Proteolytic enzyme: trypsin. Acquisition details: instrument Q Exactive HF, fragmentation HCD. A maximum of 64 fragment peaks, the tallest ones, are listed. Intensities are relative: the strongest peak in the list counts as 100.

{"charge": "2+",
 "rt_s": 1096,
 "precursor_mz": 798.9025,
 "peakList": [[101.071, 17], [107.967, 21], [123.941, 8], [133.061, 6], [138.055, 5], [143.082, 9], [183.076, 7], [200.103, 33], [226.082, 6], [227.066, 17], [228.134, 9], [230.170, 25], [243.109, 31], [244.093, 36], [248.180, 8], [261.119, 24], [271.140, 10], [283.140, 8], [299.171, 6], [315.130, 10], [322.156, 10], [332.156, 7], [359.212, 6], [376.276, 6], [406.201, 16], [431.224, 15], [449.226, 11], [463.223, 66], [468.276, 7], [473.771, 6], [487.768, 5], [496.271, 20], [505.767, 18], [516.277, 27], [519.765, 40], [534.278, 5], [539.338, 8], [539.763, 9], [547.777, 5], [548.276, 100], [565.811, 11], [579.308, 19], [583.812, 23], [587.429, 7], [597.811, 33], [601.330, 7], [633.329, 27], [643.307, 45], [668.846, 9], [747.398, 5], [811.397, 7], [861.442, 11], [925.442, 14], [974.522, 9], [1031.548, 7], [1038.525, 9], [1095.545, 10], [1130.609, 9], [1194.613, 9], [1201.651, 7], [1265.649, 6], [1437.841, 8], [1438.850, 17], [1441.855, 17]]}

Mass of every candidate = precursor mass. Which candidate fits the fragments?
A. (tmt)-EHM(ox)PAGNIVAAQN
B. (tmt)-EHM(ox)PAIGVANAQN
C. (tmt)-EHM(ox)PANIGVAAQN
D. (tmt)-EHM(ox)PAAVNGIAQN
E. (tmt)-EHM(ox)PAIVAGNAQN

C, that is, (tmt)-EHM(ox)PANIGVAAQN.

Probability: 0.99
Explained peaks:
  101.071 imm(Q)
  133.061 y1
  143.082 int. AA
  200.103 int. AQ
  228.134 int. NI
  230.170 tag ion
  243.109 y2-H2O
  244.093 y2-NH3
  261.119 y2
  271.140 int. AAQ
  283.140 int. PAN
  299.171 int. ANI
  315.130 y3-NH3
  332.156 y3
  359.212 b1
  463.223 b6 2+
  468.276 a2
  496.271 b2
  519.765 b7 2+
  539.763 b8-NH3 2+
  548.276 b8 2+
  579.308 b3-CH4SO
  597.811 b9 2+
  633.329 b10 2+
  643.307 b3
  668.846 b11 2+
  747.398 b5-CH4SO
  811.397 b5
  861.442 b6-CH4SO
  925.442 b6
  974.522 b7-CH4SO
  1031.548 b8-CH4SO
  1038.525 b7
  1095.545 b8
  1130.609 b9-CH4SO
  1194.613 b9
  1201.651 b10-CH4SO
  1265.649 b10